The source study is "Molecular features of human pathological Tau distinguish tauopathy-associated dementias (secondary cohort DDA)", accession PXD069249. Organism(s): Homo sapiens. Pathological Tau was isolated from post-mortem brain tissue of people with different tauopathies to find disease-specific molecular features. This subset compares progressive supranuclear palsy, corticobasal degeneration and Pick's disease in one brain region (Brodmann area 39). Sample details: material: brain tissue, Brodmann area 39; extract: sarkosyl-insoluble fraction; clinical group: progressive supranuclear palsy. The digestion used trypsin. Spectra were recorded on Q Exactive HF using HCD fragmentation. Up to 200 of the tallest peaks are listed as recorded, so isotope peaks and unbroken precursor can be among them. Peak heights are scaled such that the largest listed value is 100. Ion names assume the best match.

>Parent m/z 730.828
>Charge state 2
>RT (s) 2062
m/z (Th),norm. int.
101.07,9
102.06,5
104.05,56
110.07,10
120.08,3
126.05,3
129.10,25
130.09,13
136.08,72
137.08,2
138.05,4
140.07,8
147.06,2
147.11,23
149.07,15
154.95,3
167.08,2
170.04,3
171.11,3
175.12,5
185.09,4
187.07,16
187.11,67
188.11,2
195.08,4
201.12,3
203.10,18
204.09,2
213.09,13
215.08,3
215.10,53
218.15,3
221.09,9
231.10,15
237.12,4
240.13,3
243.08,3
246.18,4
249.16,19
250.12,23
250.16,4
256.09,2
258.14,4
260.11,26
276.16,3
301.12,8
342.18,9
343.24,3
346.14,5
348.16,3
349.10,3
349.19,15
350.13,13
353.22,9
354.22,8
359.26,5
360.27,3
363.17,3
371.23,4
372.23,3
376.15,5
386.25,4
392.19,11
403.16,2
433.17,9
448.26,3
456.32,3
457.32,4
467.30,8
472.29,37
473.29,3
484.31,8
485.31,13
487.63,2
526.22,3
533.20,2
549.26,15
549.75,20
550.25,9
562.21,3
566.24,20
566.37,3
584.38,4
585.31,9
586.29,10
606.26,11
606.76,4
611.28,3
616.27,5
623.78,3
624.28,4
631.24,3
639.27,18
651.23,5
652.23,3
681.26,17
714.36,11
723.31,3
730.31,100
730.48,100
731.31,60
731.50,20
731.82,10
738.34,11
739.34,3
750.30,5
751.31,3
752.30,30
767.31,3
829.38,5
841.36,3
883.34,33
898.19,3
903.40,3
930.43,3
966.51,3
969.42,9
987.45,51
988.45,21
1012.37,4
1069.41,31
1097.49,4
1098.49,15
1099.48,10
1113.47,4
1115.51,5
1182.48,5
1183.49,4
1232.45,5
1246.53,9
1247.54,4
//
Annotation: y1 +K 147.11; y2 +C 250.12; y3 +V 349.19; y4 +V 448.26; y5 +H 585.31; y6 +E 714.36; y7 +D 829.38; y8 +T 930.43; y9 +G 987.45; y10 +Q 1115.51; y11 2+ +M 623.78; b2 +DV 215.10; b3 +M 346.14; y1-H2O 129.10; y1-NH3 130.09; y10-H2O 1097.49; y10-NH3 1098.49; y10-H2O 2+ 549.26; y10-NH3 2+ 549.75; a2 187.11; Imm-Q 101.07; Imm-E 102.06; Imm-M 104.05; Imm-H 110.07; a2 iso1 188.11; y10-NH3 2+ iso1 550.25; y11 2+ iso1 624.28; y9 iso1 988.45
Interpretation: DVMQGTDEHVVCK - 0.99
Modifications: none; Formula: C59H97N17O22S2; Explained intensity: 31%; Protein: Immunoglobulin heavy constant mu (IGHM, P01871); Position in protein: 77-89; Observed mass: 1459.641 Da; Stretches of unproven order: D1-V2